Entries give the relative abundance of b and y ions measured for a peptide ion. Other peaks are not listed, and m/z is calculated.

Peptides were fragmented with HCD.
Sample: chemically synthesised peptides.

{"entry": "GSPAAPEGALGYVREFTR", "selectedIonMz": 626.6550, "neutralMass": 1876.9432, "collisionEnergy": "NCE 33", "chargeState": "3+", "mz": [145.061, 175.119, 242.114, 313.151, 384.188, 423.235, 514.270, 552.278, 570.812, 606.330, 634.841, 699.362, 747.889, 783.407, 818.926, 867.452, 970.510, 1027.532], "intensity": [1, 5, 1, 4, 4, 2, 1, 1, 1, 2, 15, 8, 100, 31, 24, 8, 1, 1], "ion": ["b2", "y1", "b3", "b4", "b5", "y3", "y8^2+", "y4", "y9^2+", "y10^2+", "y11^2+", "y12^2+", "y13^2+", "y14^2+", "y15^2+", "y16^2+", "y7", "y8"]}

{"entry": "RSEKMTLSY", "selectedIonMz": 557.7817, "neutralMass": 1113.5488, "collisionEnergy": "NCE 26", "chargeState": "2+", "mz": [182.081, 269.113, 367.187, 373.183, 382.197, 423.729, 467.245, 483.245, 501.278, 632.318, 733.366, 846.450], "intensity": [100, 78, 7, 6, 6, 48, 54, 3, 13, 22, 22, 51], "ion": ["y1", "y2", "b6^2+", "b3", "y3", "b7^2+", "b8^2+", "y4", "b4", "b5", "b6", "b7"]}

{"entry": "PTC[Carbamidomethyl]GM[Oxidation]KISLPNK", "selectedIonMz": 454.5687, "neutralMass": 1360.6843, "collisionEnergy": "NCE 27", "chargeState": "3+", "mz": [147.113, 199.108, 261.156, 336.208, 346.149, 358.208, 359.138, 400.255, 402.691, 416.160, 446.207, 471.293, 473.773, 502.284, 502.749, 558.325, 563.195, 582.299, 608.297, 632.823, 671.409, 691.290, 799.504, 1003.560, 1004.490], "intensity": [30, 25, 13, 3, 13, 89, 3, 7, 31, 7, 9, 18, 3, 9, 10, 98, 18, 60, 8, 100, 25, 30, 4, 4, 9], "ion": ["y1", "b2", "y2", "y6^2+", "b6^2+", "y3", "b3", "y7^2+", "b7^2+", "b4", "b8^2+", "y4", "y8^2+", "y9^2+", "b9^2+", "y5", "b5", "y10^2+", "b11^2+", "y11^2+", "y6", "b6", "y7", "y9", "b9"]}

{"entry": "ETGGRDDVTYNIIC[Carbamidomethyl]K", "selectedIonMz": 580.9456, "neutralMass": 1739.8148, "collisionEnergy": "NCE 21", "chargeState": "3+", "mz": [147.113, 231.098, 267.159, 307.143, 324.181, 405.713, 415.686, 420.228, 456.236, 466.209, 505.771, 533.312, 547.741, 604.763, 647.354, 661.305, 717.847, 727.359, 731.295, 755.870, 797.862, 806.393, 810.418, 830.364, 911.466, 931.412, 1010.534, 1094.475, 1208.518], "intensity": [13, 10, 3, 22, 6, 35, 6, 63, 42, 8, 1, 33, 4, 10, 100, 6, 2, 3, 3, 57, 4, 10, 78, 11, 50, 9, 2, 1, 1], "ion": ["y1", "b2", "y4^2+", "y2", "y5^2+", "y6^2+", "b8^2+", "y3", "y7^2+", "b9^2+", "y8^2+", "y4", "b10^2+", "b11^2+", "y5", "b12^2+", "b13^2+", "y12^2+", "b7", "y13^2+", "b14^2+", "y14^2+", "y6", "b8", "y7", "b9", "y8", "b10", "b11"]}

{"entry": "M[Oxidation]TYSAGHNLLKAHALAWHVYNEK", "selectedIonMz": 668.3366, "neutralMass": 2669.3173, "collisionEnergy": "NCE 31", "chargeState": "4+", "mz": [147.113, 249.090, 276.155, 390.198, 395.198, 412.154, 456.567, 488.238, 523.756, 553.262, 580.298, 616.808, 652.327, 652.330, 682.034, 684.346, 701.041, 719.865, 724.720, 753.731, 783.912, 789.389, 808.085, 840.454, 841.768, 848.435, 954.018, 975.468, 1046.505, 1159.589], "intensity": [40, 62, 7, 9, 26, 11, 10, 13, 11, 39, 11, 9, 78, 78, 14, 24, 15, 30, 29, 100, 18, 40, 96, 17, 23, 15, 23, 18, 19, 12], "ion": ["y1", "b2", "y2", "y3", "y6^2+", "b3", "y11^3+", "y7^2+", "y8^2+", "y4", "y9^2+", "b11^2+", "b12^2+", "y5", "y17^3+", "y11^2+", "y18^3+", "y12^2+", "y19^3+", "y20^3+", "y13^2+", "y6", "y21^3+", "y14^2+", "y22^3+", "b16^2+", "y16^2+", "y7", "y8", "y9"]}

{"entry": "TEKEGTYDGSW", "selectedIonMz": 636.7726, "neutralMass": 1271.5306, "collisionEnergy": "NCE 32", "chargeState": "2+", "mz": [205.097, 231.098, 292.129, 349.151, 359.193, 405.187, 462.701, 488.235, 491.212, 545.257, 646.304, 809.368, 924.395, 981.416, 1042.448, 1068.448], "intensity": [100, 23, 37, 3, 4, 3, 2, 14, 3, 5, 8, 6, 9, 6, 25, 10], "ion": ["y1", "b2", "y2", "y3", "b3", "b7^2+", "b8^2+", "b4", "b9^2+", "b5", "b6", "b7", "b8", "b9", "y9", "b10"]}